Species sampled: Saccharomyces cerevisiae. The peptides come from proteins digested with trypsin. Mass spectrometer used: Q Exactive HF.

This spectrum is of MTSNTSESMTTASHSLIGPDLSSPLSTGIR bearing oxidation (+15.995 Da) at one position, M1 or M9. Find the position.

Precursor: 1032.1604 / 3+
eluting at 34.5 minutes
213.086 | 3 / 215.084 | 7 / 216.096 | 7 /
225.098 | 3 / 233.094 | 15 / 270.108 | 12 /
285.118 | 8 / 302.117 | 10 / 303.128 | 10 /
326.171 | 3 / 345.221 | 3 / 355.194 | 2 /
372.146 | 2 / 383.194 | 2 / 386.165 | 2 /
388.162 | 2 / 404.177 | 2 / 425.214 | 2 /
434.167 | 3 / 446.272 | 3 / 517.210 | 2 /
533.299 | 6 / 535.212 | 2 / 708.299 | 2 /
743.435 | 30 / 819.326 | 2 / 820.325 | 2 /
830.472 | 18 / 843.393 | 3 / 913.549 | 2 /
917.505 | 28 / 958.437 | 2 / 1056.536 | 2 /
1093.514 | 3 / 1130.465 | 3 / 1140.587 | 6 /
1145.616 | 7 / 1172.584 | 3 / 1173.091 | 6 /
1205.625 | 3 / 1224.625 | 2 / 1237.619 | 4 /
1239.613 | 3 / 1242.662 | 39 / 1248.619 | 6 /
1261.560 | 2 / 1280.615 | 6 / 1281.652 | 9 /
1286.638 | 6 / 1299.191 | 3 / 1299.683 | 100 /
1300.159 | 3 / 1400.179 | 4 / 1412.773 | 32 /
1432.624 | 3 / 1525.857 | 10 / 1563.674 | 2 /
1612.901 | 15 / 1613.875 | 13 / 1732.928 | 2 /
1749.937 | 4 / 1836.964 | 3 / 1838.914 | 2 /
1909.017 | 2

Modification site M9, peptide MTSNTSESM[+15.9949]TTASHSLIGPDLSSPLSTGIR. The site that agrees with b2 at 233.094, y23^2+ at 1172.584 and y25^2+ at 1280.615 is M9 and not M1.

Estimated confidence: 0.99
Peak labels:
213.086  int PD
215.084  b2-18
216.096  int NT
225.098  int SH
233.094  b2
270.108  int GPD
285.118  int TSN-18
302.117  b3-18
303.128  int TSN
326.171  int PDL
345.221  y3
404.177  int TSNT
425.214  int SHSL
434.167  b4
446.272  y4
517.210  b5-18
533.299  y5
535.212  b5
743.435  y7
820.325  b8-18
830.472  y8
917.505  y9
1140.587  y23-64^2+
1145.616  y11
1172.584  y23^2+
1173.091  y23^2+ M+1
1242.662  y12
1248.619  y25-64^2+
1280.615  y25^2+
1281.652  y13-18
1299.683  y13
1412.773  y14
1525.857  y15
1612.901  y16
1732.928  y17-17
1749.937  y17
1836.964  y18